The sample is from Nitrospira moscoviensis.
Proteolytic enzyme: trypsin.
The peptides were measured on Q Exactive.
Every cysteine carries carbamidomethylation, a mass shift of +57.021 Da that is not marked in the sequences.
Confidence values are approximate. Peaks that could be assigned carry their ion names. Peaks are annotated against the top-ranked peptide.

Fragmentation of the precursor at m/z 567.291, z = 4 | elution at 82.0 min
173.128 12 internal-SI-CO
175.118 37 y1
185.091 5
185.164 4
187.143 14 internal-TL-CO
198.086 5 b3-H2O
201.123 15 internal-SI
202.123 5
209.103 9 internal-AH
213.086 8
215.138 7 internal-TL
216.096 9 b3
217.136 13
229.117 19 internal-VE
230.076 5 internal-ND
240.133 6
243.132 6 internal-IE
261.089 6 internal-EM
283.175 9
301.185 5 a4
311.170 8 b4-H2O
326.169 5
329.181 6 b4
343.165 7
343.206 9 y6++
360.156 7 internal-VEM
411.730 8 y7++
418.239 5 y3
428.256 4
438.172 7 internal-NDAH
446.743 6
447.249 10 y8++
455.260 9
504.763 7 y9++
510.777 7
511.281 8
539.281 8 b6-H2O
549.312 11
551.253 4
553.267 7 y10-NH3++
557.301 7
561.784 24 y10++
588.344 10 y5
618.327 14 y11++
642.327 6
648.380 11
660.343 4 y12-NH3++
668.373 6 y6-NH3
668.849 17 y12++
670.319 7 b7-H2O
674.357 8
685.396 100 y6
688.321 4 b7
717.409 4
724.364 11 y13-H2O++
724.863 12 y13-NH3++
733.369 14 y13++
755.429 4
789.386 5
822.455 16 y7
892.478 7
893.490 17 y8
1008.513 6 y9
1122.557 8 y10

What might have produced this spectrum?
AGSIVEMIETLNDAHPGLKDR
Probability: 0.99
Close rivals: none close

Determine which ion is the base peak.
At m/z 685.396: y6, corresponding to the last 6 residues (PGLKDR), charge 1+.

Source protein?
Molybdopterin synthase sulfur carrier subunit (NITMOv2_2400, A0A0K2GCY2), residues 24 to 44.